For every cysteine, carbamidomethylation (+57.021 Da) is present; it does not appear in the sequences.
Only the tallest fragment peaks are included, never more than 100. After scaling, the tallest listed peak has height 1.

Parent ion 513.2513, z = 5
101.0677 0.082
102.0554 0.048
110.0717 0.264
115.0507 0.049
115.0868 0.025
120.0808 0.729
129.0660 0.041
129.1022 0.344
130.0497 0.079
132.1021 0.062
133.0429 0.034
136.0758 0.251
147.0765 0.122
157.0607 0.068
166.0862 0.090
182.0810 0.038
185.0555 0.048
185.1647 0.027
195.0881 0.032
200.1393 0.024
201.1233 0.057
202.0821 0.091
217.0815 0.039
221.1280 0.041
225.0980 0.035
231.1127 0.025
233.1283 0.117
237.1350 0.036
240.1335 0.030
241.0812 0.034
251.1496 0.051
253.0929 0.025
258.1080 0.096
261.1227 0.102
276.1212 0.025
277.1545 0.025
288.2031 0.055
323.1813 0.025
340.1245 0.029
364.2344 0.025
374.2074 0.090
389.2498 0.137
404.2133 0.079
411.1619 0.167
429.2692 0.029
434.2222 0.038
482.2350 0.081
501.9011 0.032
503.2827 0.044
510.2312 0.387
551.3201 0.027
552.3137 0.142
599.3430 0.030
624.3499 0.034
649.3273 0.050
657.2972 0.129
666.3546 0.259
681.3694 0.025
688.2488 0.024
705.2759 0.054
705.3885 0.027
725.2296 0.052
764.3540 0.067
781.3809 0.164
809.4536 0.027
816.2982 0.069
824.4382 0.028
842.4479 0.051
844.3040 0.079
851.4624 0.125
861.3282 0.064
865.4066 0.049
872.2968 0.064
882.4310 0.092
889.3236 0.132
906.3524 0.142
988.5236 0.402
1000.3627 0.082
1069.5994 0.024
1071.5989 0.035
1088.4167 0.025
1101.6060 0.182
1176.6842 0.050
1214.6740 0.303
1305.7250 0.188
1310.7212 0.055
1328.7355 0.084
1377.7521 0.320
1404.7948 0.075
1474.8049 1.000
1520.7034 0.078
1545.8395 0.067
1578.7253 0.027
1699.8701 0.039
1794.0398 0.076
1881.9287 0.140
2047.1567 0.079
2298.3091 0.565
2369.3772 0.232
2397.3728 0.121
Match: SNCQHDFQAPYLLHGKYVKEQ
Match probability: 0.99
Error: +3.1 ppm; Share of listed intensity explained: 47%; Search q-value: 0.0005; Measured neutral mass: 2561.220 Da; Residues the ladder does not order: S1-N2, C3-F7, Y11-L12, G15-Y17
Assigned peaks: 147.0765 -> y1 +Q; 276.1212 -> y2 +E; 404.2133 -> y3 +K; 503.2827 -> y4 +V; 851.4624 -> y7 +GKY; 988.5236 -> y8 +H; 1101.6060 -> y9 +L; 1377.7521 -> y11 +YL; 1474.8049 -> y12 +P; 1545.8395 -> y13 +A; 202.0821 -> b2 +SN; 889.3236 -> b7; 1088.4167 -> b9 +QA; 129.0660 -> y1-H2O; 130.0497 -> y1-NH3; 258.1080 -> y2-H2O; 185.0555 -> b2-NH3; 725.2296 -> b6-NH3; 872.2968 -> b7-NH3; 1000.3627 -> b8-NH3; 861.3282 -> a7; 195.0881 -> internal-HG; 225.0980 -> internal-HD-CO; 233.1283 -> internal-PY-CO; 251.1496 -> internal-LH; 253.0929 -> internal-HD; 261.1227 -> internal-PY; 277.1545 -> internal-YL; 323.1813 -> internal-HGK; 364.2344 -> internal-LLH; 374.2074 -> internal-PYL; 624.3499 -> internal-PYLLH; 681.3694 -> internal-PYLLHG; 102.0554 -> immonium E; 110.0717 -> immonium H; 120.0808 -> immonium F; 133.0429 -> immonium C(cam); 136.0758 -> immonium Y

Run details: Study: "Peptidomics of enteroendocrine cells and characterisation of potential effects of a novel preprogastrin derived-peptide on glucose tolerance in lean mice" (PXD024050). The sample derives from Mus musculus. The peptides were not produced by a protease digestion step. Source instrument: Q Exactive.